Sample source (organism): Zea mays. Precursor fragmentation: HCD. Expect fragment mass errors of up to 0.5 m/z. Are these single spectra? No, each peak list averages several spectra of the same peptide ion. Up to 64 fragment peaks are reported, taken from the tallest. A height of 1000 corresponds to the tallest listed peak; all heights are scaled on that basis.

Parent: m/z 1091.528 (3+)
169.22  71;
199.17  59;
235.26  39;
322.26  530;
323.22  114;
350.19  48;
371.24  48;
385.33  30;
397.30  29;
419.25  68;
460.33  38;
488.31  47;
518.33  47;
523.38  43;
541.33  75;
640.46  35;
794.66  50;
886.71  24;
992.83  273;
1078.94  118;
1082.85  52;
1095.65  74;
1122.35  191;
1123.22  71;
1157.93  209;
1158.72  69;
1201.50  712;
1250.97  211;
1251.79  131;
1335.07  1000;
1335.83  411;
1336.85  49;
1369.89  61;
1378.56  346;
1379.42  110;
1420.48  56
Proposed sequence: GVVDM[+15.9949]SPAVSASGDLLAVASYGDRPWAFDFR
Probability: 90%
Theoretical neutral mass: 3271.5608 Da
Explained intensity: 68%
Order not shown by the fragments: G1-D4, P7-A8, G13-D14, L15-D29, F30-R31
What each peak is:
322.26 y2
371.24 b4
419.25 y3-18
518.33 b5
992.83 y17^2
1078.94 y19^2
1122.35 y20^2
1157.93 y21^2
1201.50 y22^2
1250.97 y23^2
1335.07 y25^2
1378.56 y26^2